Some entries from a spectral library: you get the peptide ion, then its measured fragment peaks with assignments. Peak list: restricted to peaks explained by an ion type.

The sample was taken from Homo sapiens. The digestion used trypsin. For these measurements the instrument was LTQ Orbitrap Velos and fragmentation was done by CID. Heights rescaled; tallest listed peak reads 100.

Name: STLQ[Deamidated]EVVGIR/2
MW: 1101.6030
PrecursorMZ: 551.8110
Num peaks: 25
175.119 11 y1
201.123 6 internal EV-CO
229.117 7 internal EV
243.134 10 internal LQ[Deamidated]
284.160 20 b3-H2O
288.202 14 y2
345.224 100 y3
413.204 7 b4-H2O
431.213 18 b4
444.293 62 y4
448.763 10 y8-H2O 2+
457.769 63 y8 2+
508.298 14 y9 2+
542.804 100 parent-H2O 2+
543.362 41 y5
641.312 16 b6-H2O
659.324 32 b6
672.405 77 y6
740.382 21 b7-H2O
758.394 55 b7
801.444 67 y7
815.412 17 b8
910.490 9 b9-H2O
914.531 47 y8
928.499 39 b9
Confidence: near certain, 99%